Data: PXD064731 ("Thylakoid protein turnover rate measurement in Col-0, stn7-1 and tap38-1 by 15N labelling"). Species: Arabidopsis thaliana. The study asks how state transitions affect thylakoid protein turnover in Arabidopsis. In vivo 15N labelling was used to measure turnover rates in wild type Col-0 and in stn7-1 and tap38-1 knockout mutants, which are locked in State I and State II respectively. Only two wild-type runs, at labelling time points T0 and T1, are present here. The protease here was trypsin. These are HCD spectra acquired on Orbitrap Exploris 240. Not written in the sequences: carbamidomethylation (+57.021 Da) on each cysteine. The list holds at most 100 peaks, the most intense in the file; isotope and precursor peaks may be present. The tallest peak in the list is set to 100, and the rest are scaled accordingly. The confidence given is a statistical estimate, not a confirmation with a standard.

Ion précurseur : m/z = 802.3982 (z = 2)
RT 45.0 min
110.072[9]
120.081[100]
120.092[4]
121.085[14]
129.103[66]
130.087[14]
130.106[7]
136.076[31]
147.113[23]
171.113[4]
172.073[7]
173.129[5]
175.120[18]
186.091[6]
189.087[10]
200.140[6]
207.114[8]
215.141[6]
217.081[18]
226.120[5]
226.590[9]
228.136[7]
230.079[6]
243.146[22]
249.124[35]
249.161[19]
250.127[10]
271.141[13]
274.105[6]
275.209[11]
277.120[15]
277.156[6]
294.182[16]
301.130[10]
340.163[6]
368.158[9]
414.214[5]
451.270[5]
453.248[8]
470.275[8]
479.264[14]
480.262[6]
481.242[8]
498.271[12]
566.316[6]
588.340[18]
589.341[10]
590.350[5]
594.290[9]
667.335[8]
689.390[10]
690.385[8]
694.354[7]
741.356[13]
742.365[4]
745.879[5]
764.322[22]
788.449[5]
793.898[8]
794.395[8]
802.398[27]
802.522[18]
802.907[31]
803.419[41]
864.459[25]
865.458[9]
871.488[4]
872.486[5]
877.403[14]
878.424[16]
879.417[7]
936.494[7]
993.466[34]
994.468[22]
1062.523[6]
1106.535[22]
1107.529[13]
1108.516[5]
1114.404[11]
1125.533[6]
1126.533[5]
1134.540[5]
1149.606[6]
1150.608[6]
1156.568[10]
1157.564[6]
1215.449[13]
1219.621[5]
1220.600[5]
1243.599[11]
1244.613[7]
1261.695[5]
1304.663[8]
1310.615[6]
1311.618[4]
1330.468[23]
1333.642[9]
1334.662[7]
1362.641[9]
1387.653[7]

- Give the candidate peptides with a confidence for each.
  GGGVNLIDHFN[+0.9840]GQFK
How sure: 99%

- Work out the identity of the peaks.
  imm. H = 110.07, imm. F = 120.08, imm. F 13C = 121.09, y1-H2O+ = 129.10, y1-NH3+ = 130.09, y1-H2O+ 13C = 130.11, y1+ = 147.11, b3+ = 172.07, a4+ = 243.15, b4+ = 271.14, y2-NH3+ = 277.16, y2+ = 294.18, b5-NH3+ = 368.16, a6+ = 470.28, y4+ = 479.26, b6-NH3+ = 481.24, b6+ = 498.27, y5+ = 594.29, y11++ = 667.34, y6+ = 741.36, y6+ 13C = 742.37, p-NH3++ = 793.90, p-NH3++ 13C = 794.40, p++ = 802.40, p++ 13C = 802.91, y7+ = 878.42, y9+ = 1106.54, y9+ 13C = 1107.53, b11-NH3+ = 1108.52, b11+ = 1125.53, b11+ 13C = 1126.53, y10+ = 1219.62, b13+ = 1310.62, b13+ 13C = 1311.62, y11+ = 1333.64

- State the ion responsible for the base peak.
  The ion imm. F accounts for m/z 120.081: the immonium ion of phenylalanine.